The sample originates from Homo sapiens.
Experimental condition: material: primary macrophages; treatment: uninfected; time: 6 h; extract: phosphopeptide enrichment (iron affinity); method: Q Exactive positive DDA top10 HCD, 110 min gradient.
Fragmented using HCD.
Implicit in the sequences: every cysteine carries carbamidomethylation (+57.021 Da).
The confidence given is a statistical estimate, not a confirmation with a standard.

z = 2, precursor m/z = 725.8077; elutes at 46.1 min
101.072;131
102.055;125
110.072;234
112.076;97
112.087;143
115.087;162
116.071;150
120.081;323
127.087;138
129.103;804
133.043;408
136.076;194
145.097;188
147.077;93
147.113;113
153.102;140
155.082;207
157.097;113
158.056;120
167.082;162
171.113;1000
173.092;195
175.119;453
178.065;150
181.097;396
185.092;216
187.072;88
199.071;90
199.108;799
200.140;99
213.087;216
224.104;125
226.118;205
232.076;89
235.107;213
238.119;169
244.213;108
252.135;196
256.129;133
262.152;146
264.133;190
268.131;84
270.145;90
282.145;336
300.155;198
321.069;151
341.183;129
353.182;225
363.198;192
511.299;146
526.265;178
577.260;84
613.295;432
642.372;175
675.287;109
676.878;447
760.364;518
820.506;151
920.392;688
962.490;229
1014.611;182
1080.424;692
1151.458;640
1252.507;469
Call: TPTACCFSYTSR
Reliability: very strong
Modifications: only the fixed ones
Calculated mass: 1449.6017 Da
Precursor error: -0.6 ppm
Fragment ions: 175.119 is y1 +R | 262.152 is y2 +S | 363.198 is y3 +T | 526.265 is y4 +Y | 613.295 is y5 +S | 760.364 is y6 +F | 920.392 is y7 +C | 1080.424 is y8 +C | 1151.458 is y9 +A | 1252.507 is y10 +T | 675.287 is y11++ +P | 199.108 is b2 +TP | 300.155 is b3 +T | 181.097 is b2-H2O | 282.145 is b3-H2O | 353.182 is b4-H2O | 171.113 is a2 | 145.097 is TA-CO internal | 155.082 is TA-H2O internal | 173.092 is TA internal | 232.076 is AC internal | 235.107 is FS internal | 252.135 is PTA-H2O internal | 270.145 is PTA internal | 321.069 is CC internal | 112.087 is imm. R-NH3 | 120.081 is imm. F | 133.043 is imm. C(cam) | 136.076 is imm. Y